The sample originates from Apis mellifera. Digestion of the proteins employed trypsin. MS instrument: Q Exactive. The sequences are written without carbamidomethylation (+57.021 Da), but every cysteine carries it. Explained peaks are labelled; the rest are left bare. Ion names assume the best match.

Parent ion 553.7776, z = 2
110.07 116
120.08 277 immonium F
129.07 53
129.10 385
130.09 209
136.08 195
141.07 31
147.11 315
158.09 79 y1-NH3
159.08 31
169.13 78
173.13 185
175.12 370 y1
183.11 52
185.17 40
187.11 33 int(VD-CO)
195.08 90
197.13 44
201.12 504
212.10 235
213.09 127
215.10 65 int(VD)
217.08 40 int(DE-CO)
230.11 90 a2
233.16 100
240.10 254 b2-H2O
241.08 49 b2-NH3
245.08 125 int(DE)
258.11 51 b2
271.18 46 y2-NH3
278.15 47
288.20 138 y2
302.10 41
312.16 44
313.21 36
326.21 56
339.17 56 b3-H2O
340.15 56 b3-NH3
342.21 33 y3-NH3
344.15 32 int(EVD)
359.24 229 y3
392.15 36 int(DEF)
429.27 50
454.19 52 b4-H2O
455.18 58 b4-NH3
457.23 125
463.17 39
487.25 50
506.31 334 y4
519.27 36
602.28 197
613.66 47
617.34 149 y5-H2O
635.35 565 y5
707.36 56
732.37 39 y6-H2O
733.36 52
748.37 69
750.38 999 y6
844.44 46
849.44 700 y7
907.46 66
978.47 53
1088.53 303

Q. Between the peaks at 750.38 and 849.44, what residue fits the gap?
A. The gap amounts to 99.06; the matching residue is valine (V) at residue mass 99.07.

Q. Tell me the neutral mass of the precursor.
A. 1105.541 Da [(m/z − 1.00728) × 2].

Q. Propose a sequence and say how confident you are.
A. QEVDEFALR
Estimated confidence: 0.99

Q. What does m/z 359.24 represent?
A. That peak, m/z 359.24, is y3: the last 3 residues (ALR), charge 1+.